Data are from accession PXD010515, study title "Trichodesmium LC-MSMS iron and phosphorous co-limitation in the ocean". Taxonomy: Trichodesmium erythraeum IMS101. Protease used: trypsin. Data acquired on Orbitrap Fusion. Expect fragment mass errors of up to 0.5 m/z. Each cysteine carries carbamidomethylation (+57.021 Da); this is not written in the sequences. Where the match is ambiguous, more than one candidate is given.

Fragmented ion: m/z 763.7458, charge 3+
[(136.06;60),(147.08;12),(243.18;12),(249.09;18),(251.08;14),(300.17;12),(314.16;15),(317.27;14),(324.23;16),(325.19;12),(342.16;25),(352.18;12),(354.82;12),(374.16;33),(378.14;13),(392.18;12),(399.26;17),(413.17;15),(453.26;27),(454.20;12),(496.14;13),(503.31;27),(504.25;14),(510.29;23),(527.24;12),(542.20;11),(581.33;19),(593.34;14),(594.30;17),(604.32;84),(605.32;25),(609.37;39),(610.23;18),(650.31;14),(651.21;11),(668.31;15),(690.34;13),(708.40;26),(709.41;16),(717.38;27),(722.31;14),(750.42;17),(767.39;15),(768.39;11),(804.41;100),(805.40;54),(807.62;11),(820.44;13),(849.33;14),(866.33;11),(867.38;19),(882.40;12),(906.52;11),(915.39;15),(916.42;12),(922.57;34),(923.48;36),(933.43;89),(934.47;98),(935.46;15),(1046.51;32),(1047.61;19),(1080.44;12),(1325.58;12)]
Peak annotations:
ion	m/z
y1+	147.08
y3+	317.27
y4+	374.16
y5+	503.31
y6+	604.32
y7+	717.38
y8+	804.41
y9+	933.43
y10+	1046.51
b7+	668.31
b8+	767.39
b9+	866.33
b11+	1080.44
y2-NH3+	243.18
y3-NH3+	300.17
b6-H2O+	593.34
b7-H2O+	650.31
imm(Y)	136.06
y8+ isotope	805.40
y10+ isotope	1047.61
Peptide candidates: {"SAPLLEGVVVDYIESLTEGGLK": 0.99}
PTMs: none; Molecular formula: C103H169N23O35; Theoretical neutral mass: 2288.2151 Da; Share of listed intensity explained: 44%; Cleavages seen: 13 of 21; Protein: HesB (hesB, Q9KJL2); Residues: 66-87; Taxon: Trichodesmium erythraeum; Order taken from the database: S1-G7, V10-D11, G20-L21